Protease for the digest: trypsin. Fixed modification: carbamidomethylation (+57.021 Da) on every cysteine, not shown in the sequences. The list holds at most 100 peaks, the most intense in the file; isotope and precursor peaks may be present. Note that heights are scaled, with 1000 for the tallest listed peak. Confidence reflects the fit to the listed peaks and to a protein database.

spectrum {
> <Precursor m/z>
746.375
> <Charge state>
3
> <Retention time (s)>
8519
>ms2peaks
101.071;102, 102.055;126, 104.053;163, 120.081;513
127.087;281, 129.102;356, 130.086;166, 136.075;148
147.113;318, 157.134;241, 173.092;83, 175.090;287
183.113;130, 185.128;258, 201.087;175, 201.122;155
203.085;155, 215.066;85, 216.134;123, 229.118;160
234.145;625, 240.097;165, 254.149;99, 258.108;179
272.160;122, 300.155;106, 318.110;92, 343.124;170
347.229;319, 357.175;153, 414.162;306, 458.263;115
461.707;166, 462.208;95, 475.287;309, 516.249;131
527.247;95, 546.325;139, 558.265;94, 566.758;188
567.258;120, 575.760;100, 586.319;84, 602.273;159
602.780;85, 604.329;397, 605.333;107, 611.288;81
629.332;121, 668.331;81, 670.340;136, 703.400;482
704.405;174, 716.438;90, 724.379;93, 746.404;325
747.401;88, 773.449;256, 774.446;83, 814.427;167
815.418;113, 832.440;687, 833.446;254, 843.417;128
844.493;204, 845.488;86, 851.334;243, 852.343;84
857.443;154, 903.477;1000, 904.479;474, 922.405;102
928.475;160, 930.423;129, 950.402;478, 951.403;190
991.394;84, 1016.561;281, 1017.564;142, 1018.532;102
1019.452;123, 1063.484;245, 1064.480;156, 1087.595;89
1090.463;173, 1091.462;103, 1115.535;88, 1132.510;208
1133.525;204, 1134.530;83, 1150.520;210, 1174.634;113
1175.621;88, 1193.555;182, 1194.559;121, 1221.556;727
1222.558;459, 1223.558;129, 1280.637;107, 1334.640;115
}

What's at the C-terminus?
K = lysine.

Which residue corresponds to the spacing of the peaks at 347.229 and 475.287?
The observed gap, 128.058, agrees with the residue mass of glutamine (Q), 128.059.

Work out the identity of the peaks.
147.11	y1
234.15	y2
347.23	y3
475.29	y4
604.33	y5
703.40	y6
832.44	y7
903.48	y8
1016.56	y9
1087.60	y10
1174.63	y11
203.09	b2
318.11	b3
851.33	b7
950.40	b8
1063.48	b9
1150.52	b10
575.76	b10^2+
1221.56	b11
611.29	b11^2+
1334.64	b12
129.10	y1-18
130.09	y1-17
216.13	y2-18
458.26	y4-17
586.32	y5-18
814.43	y7-18
815.42	y7-17
1132.51	b10-18
566.76	b10-18^2+
602.27	b11-18^2+
175.09	a2
922.41	a8
1193.56	a11
157.13	internal AL-28
173.09	internal AE-28
183.11	internal LS-18
185.13	internal AL
201.09	internal AE
201.12	internal LS
229.12	internal EV
240.10	internal EQ-18
254.15	internal LSA-18
258.11	internal EQ
272.16	internal LSA
300.16	internal AEV
357.18	internal VEQ
101.07	imm(Q)
102.06	imm(E)
104.05	imm(M)
120.08	imm(F)
567.26	b10-18^2+ iso1
602.78	b11-18^2+ iso1
605.33	y5 iso1
704.41	y6 iso1
833.45	y7 iso1
852.34	b7 iso1
904.48	y8 iso1
951.40	b8 iso1
1017.56	y9 iso1
1064.48	b9 iso1
1194.56	a11 iso1
1222.56	b11 iso1
1223.56	b11 iso2

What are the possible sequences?
1. AMDFDRDVLSALAEVEQLSK, firm, 99%

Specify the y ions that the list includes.
y1, y2, y3, y4, y5, y6, y7, y8, y9, y10 and y11.

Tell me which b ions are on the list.
b2, b3, b7, b8, b9, b10, b11 and b12.